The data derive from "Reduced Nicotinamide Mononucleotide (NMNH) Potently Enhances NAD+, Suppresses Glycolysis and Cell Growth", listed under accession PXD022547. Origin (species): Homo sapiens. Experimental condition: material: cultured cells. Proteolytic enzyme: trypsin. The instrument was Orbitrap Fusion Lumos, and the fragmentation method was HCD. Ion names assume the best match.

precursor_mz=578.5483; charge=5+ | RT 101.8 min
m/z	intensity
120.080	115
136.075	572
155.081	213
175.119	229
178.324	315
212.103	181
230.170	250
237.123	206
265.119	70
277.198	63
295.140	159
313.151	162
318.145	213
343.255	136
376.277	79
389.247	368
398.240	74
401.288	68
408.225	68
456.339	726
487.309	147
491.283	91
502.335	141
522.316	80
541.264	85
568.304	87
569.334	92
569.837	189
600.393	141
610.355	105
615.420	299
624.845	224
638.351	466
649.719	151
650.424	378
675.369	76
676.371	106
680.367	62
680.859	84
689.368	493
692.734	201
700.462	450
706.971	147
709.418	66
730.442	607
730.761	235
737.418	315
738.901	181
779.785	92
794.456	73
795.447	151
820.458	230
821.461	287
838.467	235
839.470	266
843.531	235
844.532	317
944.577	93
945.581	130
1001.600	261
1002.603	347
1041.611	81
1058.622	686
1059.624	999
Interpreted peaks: 120.080 (imm F), 175.119 (y1), 230.170 (tag ion), 343.255 (b1), 389.247 (y6(2+)), 456.339 (b2), 522.316 (y4), 568.304 (y9(2+)), 600.393 (internal-LEK(+229.16)), 624.845 (y10(2+)), 649.719 (y14(3+)), 650.424 (b7(2+)), 680.367 (y11-18(2+)), 680.859 (y11-17(2+)), 689.368 (y11(2+)), 692.734 (y15(3+)), 700.462 (b4), 706.971 (b8(2+)), 738.901 (y12(2+)), 795.447 (y13(2+))
Interpretation: (+229.16)-LIPFLEK(+229.16)LVELNEDVRPHIR, very high
Mods: a TMT 6/10/11-plex tag on the N-terminus and a TMT 6/10/11-plex tag on K7
Elemental formula: C128[13C]8H224N32[15N]2O34
Theoretical neutral mass: 2887.7053 Da
Mass error: -0.1 ppm
Intensity explained: 32%
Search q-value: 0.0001
Organism: Homo sapiens
Neutral mass: 2887.705 Da